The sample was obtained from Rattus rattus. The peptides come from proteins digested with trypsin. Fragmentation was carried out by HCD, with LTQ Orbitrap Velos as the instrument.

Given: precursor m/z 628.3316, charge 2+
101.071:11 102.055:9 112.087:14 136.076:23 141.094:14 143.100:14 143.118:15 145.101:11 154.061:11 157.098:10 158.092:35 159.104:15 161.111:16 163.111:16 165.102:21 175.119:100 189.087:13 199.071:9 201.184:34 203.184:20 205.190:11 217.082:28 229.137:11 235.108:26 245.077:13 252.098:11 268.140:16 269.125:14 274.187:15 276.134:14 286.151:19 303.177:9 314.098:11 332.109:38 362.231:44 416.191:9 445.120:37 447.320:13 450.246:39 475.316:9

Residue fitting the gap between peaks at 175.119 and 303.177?
The two peaks differ by 128.058; this matches glutamine (Q), residue mass 128.059.

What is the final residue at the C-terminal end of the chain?
Arginine, R.

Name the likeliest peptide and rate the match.
(itraq8)-GLSEDFQR
Estimated confidence: very high, 99%
Also possible: none

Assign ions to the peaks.
Imm-Q: 101.07
Imm-E: 102.06
Imm-R-NH3: 112.09
y1-NH3: 158.09
y1: 175.12
y2-NH3: 286.15
y2: 303.18
internal SED-H2O: 314.10
internal SED: 332.11
b1: 362.23
a2: 447.32
y3: 450.25
b2: 475.32